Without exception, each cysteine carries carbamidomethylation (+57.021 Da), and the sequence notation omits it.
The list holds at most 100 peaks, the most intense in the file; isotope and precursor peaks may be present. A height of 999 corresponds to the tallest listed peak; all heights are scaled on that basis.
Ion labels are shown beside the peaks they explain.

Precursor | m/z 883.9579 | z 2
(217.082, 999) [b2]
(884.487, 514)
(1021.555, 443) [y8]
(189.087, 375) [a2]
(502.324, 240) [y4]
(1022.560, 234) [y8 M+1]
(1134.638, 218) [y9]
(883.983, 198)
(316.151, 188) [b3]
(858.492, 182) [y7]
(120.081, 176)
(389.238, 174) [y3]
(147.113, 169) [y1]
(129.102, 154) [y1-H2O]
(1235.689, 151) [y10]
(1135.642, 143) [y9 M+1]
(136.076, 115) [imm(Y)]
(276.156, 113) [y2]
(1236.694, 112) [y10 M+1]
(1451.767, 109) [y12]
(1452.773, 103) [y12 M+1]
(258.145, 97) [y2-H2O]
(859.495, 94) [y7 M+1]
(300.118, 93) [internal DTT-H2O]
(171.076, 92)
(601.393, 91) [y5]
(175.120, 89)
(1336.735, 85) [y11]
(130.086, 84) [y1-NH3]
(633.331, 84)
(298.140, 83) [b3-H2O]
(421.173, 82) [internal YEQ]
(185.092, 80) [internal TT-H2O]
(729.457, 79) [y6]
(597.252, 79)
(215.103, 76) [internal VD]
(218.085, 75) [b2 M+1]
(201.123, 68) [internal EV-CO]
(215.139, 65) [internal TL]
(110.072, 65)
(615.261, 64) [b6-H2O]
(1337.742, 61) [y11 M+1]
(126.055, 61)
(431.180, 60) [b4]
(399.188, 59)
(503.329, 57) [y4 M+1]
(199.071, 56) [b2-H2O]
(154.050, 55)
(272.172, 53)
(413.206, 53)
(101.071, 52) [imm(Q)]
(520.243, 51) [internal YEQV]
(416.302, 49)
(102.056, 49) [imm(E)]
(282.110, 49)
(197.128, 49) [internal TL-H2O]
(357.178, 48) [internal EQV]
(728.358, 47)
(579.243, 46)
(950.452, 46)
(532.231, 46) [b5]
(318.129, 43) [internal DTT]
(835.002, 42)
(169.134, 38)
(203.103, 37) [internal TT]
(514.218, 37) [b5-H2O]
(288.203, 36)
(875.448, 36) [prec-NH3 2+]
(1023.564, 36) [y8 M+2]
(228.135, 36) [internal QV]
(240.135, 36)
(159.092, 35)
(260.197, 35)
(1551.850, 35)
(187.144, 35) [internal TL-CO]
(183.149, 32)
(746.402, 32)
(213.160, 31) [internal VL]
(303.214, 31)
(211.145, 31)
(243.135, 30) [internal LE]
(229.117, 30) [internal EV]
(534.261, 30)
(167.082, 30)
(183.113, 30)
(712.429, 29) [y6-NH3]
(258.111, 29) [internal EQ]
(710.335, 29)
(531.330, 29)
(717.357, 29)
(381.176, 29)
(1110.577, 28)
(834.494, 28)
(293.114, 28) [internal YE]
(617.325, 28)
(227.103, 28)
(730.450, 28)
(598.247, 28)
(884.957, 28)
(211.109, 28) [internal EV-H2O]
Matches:
#1 SEVDTTLYEQVLLEK [firm, 99%]
Modifications: none
Chemical formula: C78H127N17O29
Calculated monoisotopic mass: 1765.8986 Da
Precursor mass error: +1.5 ppm
Matched intensity: 71%
Bond coverage: 13 of 14
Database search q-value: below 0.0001
Protein match: Anoctamin-10 (Ano10, Q8BH79)
Position in protein: 472-486
Organism: Mus musculus
Precursor neutral mass: 1765.901 Da

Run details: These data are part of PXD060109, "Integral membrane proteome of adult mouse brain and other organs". Sample source (organism): Mus musculus. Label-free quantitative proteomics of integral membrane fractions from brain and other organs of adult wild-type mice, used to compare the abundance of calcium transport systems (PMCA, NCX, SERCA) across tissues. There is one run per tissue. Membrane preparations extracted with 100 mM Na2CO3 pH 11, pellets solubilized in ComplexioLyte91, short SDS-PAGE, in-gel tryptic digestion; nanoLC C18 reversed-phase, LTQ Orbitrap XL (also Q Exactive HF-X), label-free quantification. Conditions of this sample: genotype: wild type; material: skeletal muscle; extract: integral membrane fraction (carbonate-extracted); time: adult. Proteolysis: trypsin.